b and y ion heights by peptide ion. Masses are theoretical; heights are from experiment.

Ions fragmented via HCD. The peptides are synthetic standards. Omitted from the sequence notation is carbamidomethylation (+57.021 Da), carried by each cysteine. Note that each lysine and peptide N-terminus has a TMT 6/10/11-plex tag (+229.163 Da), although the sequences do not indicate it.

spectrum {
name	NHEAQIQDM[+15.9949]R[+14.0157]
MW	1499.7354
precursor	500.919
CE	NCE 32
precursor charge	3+
# MZ|I|assignment
189.13|5|y1
241.14|33|b2²⁺
290.13|3|y4²⁺
305.66|100|b3²⁺
336.17|36|y2
341.18|70|b4²⁺
344.21|15|b1
346.67|3|y5²⁺
405.21|92|b5²⁺
451.20|12|y3
461.75|11|b6²⁺
481.27|57|b2
525.78|3|b7²⁺
579.26|43|y4
583.29|8|b8²⁺
610.31|25|b3
681.35|28|b4
692.34|29|y5
809.41|18|b5
820.40|11|y6
891.44|11|y7
922.49|4|b6
}

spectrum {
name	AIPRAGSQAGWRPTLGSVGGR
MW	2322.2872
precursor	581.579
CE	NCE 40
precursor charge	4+
# MZ|I|assignment
159.09|42|imm(W)
175.12|50|y1
232.14|3|y2
289.16|11|y3
301.21|32|b1
334.23|18|b4²⁺
388.23|5|y4
414.29|71|b2
422.24|5|y9²⁺
441.77|5|b7²⁺
475.26|11|y5
494.28|18|b12³⁺
500.29|3|y10²⁺
505.80|16|b8²⁺
532.28|47|y6
541.32|11|b9²⁺
560.32|13|b14³⁺
569.83|53|b10²⁺
593.33|8|y11²⁺
617.02|11|b16³⁺
621.84|21|y12²⁺
637.34|21|y19³⁺
645.37|32|y7
646.03|16|b17³⁺
657.36|34|y13²⁺
662.87|21|b11²⁺
675.04|5|y20³⁺
679.05|5|b18³⁺
698.06|11|b19³⁺
717.07|16|b20³⁺
721.39|11|y14²⁺
746.42|18|y8
764.90|8|y15²⁺
793.41|26|y16²⁺
828.93|29|y17²⁺
843.47|100|y9
968.54|5|b17²⁺
1138.65|8|b10
}

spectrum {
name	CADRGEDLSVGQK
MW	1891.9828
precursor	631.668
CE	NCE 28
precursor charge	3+
# MZ|I|assignment
252.67|1|y2²⁺
366.69|7|b4²⁺
376.28|45|y1
390.20|6|b1
459.72|10|b6²⁺
461.24|5|b2
504.33|9|y2
517.23|100|b7²⁺
561.36|54|y3
573.77|5|b8²⁺
576.26|19|b3
617.29|17|b9²⁺
659.37|19|y10²⁺
660.42|16|y4
666.82|7|b10²⁺
695.34|5|b11²⁺
732.37|3|b4
747.46|21|y5
752.40|4|y12²⁺
759.36|12|b12²⁺
975.57|5|y7
1033.46|10|b7
1146.54|3|b8
1161.63|5|y9
1233.57|4|b9
1332.64|3|b10
1389.66|2|b11
1517.72|4|b12
}